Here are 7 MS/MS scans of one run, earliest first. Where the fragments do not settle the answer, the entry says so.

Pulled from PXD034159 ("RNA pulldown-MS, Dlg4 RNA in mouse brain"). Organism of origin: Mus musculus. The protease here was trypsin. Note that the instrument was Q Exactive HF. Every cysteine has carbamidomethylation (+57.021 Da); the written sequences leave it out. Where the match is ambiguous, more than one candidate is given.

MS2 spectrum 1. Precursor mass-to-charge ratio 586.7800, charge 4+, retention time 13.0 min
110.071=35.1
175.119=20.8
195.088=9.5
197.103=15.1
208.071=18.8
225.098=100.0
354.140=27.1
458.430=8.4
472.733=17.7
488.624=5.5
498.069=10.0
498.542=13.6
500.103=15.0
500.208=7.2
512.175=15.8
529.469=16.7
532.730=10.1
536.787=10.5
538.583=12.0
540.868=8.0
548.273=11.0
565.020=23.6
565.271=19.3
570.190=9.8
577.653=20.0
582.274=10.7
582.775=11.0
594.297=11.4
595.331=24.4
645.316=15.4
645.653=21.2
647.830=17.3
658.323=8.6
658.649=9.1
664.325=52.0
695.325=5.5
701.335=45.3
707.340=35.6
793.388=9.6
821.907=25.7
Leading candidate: SHEGPGHGGPHGHRPHDVPSHR (90%)
Theoretical neutral mass: 2343.0866 Da
Cleavages seen: 10 of 21
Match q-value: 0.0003
Protein match: Serine/threonine-protein phosphatase 1 regulatory subunit 10 (Ppp1r10, Q80W00)
Protein positions: 797-818
Protein's organism: Mus musculus
Matched peaks:
110.071=35.1 imm. H
175.119=20.8 y1
195.088=9.5 int. GH
197.103=15.1 a2
208.071=18.8 none
225.098=100.0 b2
354.140=27.1 b3
458.430=8.4 none
472.733=17.7 y8^2
488.624=5.5 none
498.069=10.0 none
498.542=13.6 none
500.103=15.0 none
500.208=7.2 none
512.175=15.8 none
529.469=16.7 none
532.730=10.1 none
536.787=10.5 none
538.583=12.0 none
540.868=8.0 none
548.273=11.0 y15^3
565.020=23.6 y21^4
565.271=19.3 y21^4 iso1
570.190=9.8 none
577.653=20.0 none
582.274=10.7 prec-H2O^4
582.775=11.0 none
594.297=11.4 none
595.331=24.4 y5
645.316=15.4 y18^3
645.653=21.2 y18^3 iso1
647.830=17.3 y11^2
658.323=8.6 none
658.649=9.1 none
664.325=52.0 y19^3
695.325=5.5 none
701.335=45.3 none
707.340=35.6 y20^3
793.388=9.6 y14^2
821.907=25.7 y15^2

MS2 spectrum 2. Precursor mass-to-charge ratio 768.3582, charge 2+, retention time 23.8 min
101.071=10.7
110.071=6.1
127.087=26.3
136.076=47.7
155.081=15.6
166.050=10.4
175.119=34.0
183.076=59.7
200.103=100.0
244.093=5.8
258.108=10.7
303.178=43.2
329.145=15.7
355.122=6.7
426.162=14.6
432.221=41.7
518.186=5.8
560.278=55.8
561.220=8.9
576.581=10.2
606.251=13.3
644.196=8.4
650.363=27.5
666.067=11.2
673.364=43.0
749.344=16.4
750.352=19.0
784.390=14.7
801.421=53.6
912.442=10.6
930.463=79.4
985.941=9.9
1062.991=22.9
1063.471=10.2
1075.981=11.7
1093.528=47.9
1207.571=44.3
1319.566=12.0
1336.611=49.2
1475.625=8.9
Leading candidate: AQENYEQLQEQR (99%)
Theoretical neutral mass: 1534.7012 Da
Cleavages seen: 10 of 11
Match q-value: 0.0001
Protein match: Coiled-coil domain-containing protein 177 (Ccdc177, Q3UHB8)
Protein positions: 540-551
Protein's organism: Mus musculus
Matched peaks:
101.071=10.7 imm. Q
110.071=6.1 none
127.087=26.3 none
136.076=47.7 imm. Y
155.081=15.6 none
166.050=10.4 none
175.119=34.0 y1
183.076=59.7 b2-NH3
200.103=100.0 b2
244.093=5.8 int. EN
258.108=10.7 int. QE
303.178=43.2 y2
329.145=15.7 b3
355.122=6.7 none
426.162=14.6 b4-NH3
432.221=41.7 y3
518.186=5.8 none
560.278=55.8 y4
561.220=8.9 none
576.581=10.2 none
606.251=13.3 b5
644.196=8.4 none
650.363=27.5 none
666.067=11.2 none
673.364=43.0 y5
749.344=16.4 none
750.352=19.0 none
784.390=14.7 y6-NH3
801.421=53.6 y6
912.442=10.6 none
930.463=79.4 y7
985.941=9.9 none
1062.991=22.9 none
1063.471=10.2 none
1075.981=11.7 none
1093.528=47.9 y8
1207.571=44.3 y9
1319.566=12.0 none
1336.611=49.2 y10
1475.625=8.9 none

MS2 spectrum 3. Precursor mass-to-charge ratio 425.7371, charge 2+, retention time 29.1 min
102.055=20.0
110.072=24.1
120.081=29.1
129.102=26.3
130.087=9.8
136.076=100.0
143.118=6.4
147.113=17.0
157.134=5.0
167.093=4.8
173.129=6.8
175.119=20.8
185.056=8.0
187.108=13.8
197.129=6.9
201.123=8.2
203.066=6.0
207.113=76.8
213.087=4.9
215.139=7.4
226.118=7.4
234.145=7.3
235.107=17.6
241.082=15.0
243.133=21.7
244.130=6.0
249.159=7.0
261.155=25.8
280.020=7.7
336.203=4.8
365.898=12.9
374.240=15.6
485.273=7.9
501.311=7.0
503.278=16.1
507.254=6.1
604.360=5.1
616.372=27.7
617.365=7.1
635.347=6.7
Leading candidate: AYIEINK (50%); AYLEINK (50%)
Matched peaks (best match):
102.055=20.0 imm. E
110.072=24.1 none
120.081=29.1 none
129.102=26.3 y1-H2O
130.087=9.8 y1-NH3
136.076=100.0 imm. Y
143.118=6.4 none
147.113=17.0 y1
157.134=5.0 none
167.093=4.8 none
173.129=6.8 none
175.119=20.8 none
185.056=8.0 none
187.108=13.8 none
197.129=6.9 none
201.123=8.2 none
203.066=6.0 none
207.113=76.8 a2
213.087=4.9 none
215.139=7.4 int. IE-CO
226.118=7.4 none
234.145=7.3 none
235.107=17.6 b2
241.082=15.0 none
243.133=21.7 int. IE
244.130=6.0 y2-NH3
249.159=7.0 none
261.155=25.8 y2
280.020=7.7 none
336.203=4.8 none
365.898=12.9 none
374.240=15.6 y3
485.273=7.9 y4-H2O
501.311=7.0 none
503.278=16.1 y4
507.254=6.1 none
604.360=5.1 none
616.372=27.7 y5
617.365=7.1 none
635.347=6.7 none

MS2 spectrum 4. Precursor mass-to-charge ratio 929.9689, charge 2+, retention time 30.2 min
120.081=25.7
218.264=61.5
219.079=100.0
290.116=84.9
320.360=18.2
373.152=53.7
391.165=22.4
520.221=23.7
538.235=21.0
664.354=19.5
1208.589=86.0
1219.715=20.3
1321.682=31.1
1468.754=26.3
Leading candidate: SMTALLDPAQIEERER (60%); M(ox)AATFIGNSTAIQELFK as its M+1 isotope (15%); another sequence or form (25%)
Matched peaks (best match):
120.081=25.7 none
218.264=61.5 none
219.079=100.0 b2
290.116=84.9 none
320.360=18.2 none
373.152=53.7 b4-H2O
391.165=22.4 b4
520.221=23.7 none
538.235=21.0 none
664.354=19.5 none
1208.589=86.0 none
1219.715=20.3 none
1321.682=31.1 none
1468.754=26.3 y12

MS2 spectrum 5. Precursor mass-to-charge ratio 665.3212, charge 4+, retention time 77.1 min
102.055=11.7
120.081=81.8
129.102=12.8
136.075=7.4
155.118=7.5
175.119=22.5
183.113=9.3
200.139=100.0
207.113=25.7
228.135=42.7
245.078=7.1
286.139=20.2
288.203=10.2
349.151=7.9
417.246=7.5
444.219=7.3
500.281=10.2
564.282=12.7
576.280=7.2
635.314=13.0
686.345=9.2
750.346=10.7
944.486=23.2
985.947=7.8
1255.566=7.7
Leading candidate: NLSFNITEDELKEVFEDAM(ox)EIR (90%)
Theoretical neutral mass: 2657.2531 Da
Cleavages seen: 8 of 21
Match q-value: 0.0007
Protein match: Nucleolin (Ncl, P09405)
Protein positions: 401-422
Protein's organism: Mus musculus
Matched peaks:
102.055=11.7 imm. E
120.081=81.8 imm. F
129.102=12.8 none
136.075=7.4 none
155.118=7.5 none
175.119=22.5 y1
183.113=9.3 none
200.139=100.0 a2
207.113=25.7 none
228.135=42.7 b2
245.078=7.1 int. ED
286.139=20.2 none
288.203=10.2 y2
349.151=7.9 int. SFN
417.246=7.5 y3
444.219=7.3 none
500.281=10.2 y4-CH4SO
564.282=12.7 y4
576.280=7.2 b5
635.314=13.0 y5
686.345=9.2 y6-CH4SO
750.346=10.7 y6
944.486=23.2 none
985.947=7.8 none
1255.566=7.7 none

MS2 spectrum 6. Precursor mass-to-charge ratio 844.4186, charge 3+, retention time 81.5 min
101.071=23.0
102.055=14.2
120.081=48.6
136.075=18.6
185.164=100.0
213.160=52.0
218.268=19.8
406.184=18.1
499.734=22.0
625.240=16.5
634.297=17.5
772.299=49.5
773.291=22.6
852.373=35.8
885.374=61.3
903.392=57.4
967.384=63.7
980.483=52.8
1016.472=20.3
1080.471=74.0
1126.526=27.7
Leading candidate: LVPDSDVEELLQILDAM(ox)DICAR (90%)
Theoretical neutral mass: 2530.2295 Da
Cleavages seen: 6 of 21
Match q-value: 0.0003
Protein match: Death-associated protein kinase 1 (Dapk1, Q80YE7)
Protein positions: 1072-1093
Protein's organism: Mus musculus
Matched peaks:
101.071=23.0 imm. Q
102.055=14.2 imm. E
120.081=48.6 none
136.075=18.6 none
185.164=100.0 a2
213.160=52.0 b2
218.268=19.8 none
406.184=18.1 y3
499.734=22.0 none
625.240=16.5 none
634.297=17.5 y5
772.299=49.5 none
773.291=22.6 none
852.373=35.8 y7
885.374=61.3 none
903.392=57.4 y8-CH4SO
967.384=63.7 y8
980.483=52.8 none
1016.472=20.3 y9-CH4SO
1080.471=74.0 y9
1126.526=27.7 none

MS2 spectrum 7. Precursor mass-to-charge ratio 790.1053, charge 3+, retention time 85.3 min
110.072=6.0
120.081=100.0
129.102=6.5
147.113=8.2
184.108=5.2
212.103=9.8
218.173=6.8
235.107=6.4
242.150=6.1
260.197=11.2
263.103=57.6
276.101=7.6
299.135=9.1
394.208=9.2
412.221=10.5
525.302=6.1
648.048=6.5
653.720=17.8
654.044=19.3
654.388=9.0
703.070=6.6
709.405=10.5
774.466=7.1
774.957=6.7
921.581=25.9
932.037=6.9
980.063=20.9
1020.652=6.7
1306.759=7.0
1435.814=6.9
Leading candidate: FDFPNSLIQSQAVGHLIAAVLK (90%)
Theoretical neutral mass: 2367.2951 Da
Cleavages seen: 8 of 21
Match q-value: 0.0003
Protein match: Focadhesin (Focad, A2AKG8)
Protein positions: 9-30
Protein's organism: Mus musculus
Matched peaks:
110.072=6.0 imm. H
120.081=100.0 imm. F
129.102=6.5 y1-H2O
147.113=8.2 y1
184.108=5.2 int. PN-CO
212.103=9.8 int. PN
218.173=6.8 none
235.107=6.4 a2
242.150=6.1 int. IQ
260.197=11.2 y2
263.103=57.6 b2
276.101=7.6 none
299.135=9.1 int. PNS
394.208=9.2 none
412.221=10.5 int. PNSL
525.302=6.1 int. PNSLI
648.048=6.5 none
653.720=17.8 y19^3
654.044=19.3 none
654.388=9.0 none
703.070=6.6 none
709.405=10.5 y14-NH3^2
774.466=7.1 y15^2
774.957=6.7 none
921.581=25.9 y9
932.037=6.9 none
980.063=20.9 y19^2
1020.652=6.7 y10
1306.759=7.0 y13
1435.814=6.9 none